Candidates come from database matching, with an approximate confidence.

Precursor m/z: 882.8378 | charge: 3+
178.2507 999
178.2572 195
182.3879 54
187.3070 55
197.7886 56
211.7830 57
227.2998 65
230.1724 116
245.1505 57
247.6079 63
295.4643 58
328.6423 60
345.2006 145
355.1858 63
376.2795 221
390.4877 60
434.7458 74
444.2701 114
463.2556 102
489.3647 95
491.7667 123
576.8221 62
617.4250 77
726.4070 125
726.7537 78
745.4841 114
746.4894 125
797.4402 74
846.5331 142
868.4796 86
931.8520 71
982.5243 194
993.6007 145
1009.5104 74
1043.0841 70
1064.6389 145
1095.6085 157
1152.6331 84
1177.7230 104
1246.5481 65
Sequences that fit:
1) [TMT6plex]-DVPGAGAAGGLGM[Oxidation]GLLAFTGAQLK[TMT6plex]: 0.99
Precursor error: +11.3 ppm; Bonds covered: 16 of 23; Species: Desulfitobacterium hafniense; Precursor neutral mass: 2645.492 Da; Order not shown by the fragments: P3-G6, M13-L15, G20-A21
Fragment matches: 376.2795 -> y1 | 489.3647 -> y2 | 617.4250 -> y3 | 745.4841 -> y5 | 846.5331 -> y6 | 993.6007 -> y7 | 1064.6389 -> y8 | 1177.7230 -> y9 | 345.2006 -> b1 | 444.2701 -> b2 | 726.4070 -> b6 | 797.4402 -> b7 | 868.4796 -> b8 | 982.5243 -> b10 | 1095.6085 -> b11 | 1152.6331 -> b12 | 230.1724 -> tag ion

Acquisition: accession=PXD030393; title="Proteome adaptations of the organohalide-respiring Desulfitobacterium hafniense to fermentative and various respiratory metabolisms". Species sampled: Desulfitobacterium hafniense DCB-2. Recorded for this sample: strain: DCB-2; material: cells; extract: OFF-Gel peptide fraction; fraction: 07. The proteins were cleaved with trypsin. Tandem mass spectra were obtained on Orbitrap Fusion Lumos by means of HCD fragmentation.